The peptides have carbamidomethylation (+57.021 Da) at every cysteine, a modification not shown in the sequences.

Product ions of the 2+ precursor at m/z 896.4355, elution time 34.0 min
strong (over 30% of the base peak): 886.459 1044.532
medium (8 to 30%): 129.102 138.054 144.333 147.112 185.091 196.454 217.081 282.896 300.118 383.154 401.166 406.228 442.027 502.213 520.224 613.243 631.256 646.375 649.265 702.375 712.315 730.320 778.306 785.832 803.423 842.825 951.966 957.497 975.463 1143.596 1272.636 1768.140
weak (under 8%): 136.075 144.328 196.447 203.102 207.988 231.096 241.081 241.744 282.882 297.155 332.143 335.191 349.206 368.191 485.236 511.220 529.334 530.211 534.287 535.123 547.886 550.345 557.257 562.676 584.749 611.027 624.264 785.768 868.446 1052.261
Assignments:
- 147.112: y1+
- 335.191: y3+
- 406.228: y4+
- 534.287: y5+
- 702.375: y7+
- 886.459: y9+
- 957.497: y10+
- 1044.532: y11+
- 1143.596: y12+
- 1272.636: y13+
- 217.081: b2+
- 520.224: b5+
- 649.265: b6+
- 129.102: y1-H2O+
- 868.446: y9-H2O+
- 300.118: b3-H2O+
- 401.166: b4-H2O+
- 502.213: b5-H2O+
- 631.256: b6-H2O+
- 730.320: b7-H2O+
- 185.091: int. PS
- 203.102: int. TT
- 231.096: int. TE
- 297.155: int. PAQ
- 332.143: int. TTE
- 368.191: int. PAQA
Best candidate: TDTTTEVSAPSPAQASTK
Reliability: 99%
Theoretical neutral mass: 1790.8534 Da
Explained intensity: 58%
Protein: Snf2-related CREBBP activator protein (srcap, A0A671WMP2)
Location: 2043-2060
Taxon: Sparus aurata
Residues the ladder does not order: T1-D2, P10-S11, P12-A13, S16-T17

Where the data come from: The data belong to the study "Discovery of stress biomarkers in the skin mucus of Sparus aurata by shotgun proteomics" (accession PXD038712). Sample organism: Sparus aurata. Experimental condition: material: skin mucus; treatment: hypoxia. For digestion, trypsin was used. Instrument of acquisition: Q Exactive.